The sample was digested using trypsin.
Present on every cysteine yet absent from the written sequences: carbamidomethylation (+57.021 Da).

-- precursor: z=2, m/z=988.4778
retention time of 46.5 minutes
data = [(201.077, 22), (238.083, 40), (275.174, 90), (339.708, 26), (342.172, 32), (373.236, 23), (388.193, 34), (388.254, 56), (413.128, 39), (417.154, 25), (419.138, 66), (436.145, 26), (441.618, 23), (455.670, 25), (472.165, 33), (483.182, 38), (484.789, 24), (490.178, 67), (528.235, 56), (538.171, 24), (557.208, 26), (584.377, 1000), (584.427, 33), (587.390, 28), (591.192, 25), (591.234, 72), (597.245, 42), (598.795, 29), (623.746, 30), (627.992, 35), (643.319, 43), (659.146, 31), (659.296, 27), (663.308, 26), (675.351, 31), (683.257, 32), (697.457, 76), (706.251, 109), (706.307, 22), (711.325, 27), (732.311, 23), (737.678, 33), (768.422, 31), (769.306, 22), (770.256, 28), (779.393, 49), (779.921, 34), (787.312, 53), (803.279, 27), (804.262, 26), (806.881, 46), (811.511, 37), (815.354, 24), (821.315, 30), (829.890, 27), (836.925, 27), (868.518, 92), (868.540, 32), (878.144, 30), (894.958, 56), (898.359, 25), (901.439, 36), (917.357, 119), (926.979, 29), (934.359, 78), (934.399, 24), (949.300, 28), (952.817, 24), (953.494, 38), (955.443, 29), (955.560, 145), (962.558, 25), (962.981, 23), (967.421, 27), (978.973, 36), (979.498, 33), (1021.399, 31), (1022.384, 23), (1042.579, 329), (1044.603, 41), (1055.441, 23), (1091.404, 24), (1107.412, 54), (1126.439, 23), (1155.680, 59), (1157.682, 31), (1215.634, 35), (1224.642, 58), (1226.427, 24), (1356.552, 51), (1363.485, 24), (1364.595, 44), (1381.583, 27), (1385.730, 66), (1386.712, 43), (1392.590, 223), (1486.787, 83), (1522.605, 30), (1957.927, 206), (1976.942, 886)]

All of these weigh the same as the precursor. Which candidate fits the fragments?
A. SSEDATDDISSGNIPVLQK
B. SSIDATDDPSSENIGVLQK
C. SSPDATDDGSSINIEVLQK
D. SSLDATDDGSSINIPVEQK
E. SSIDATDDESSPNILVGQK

A fits best. The number of matched b and y ions is 20 for A, 3 for B, 3 for C, 2 for D and 7 for E.

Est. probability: 0.99
What each peak is:
  275.174 y2
  388.254 y3
  419.138 b4
  472.165 b5-H2O
  490.178 b5
  584.377 y5
  591.234 b6
  697.457 y6
  706.251 b7
  803.279 b8-H2O
  811.511 y7
  836.925 y16 2+
  868.518 y8
  901.439 y17 2+
  934.359 b9
  955.560 y9
  1021.399 b10
  1042.579 y10
  1155.680 y11
  1385.730 y13
  1392.590 b14
  1486.787 y14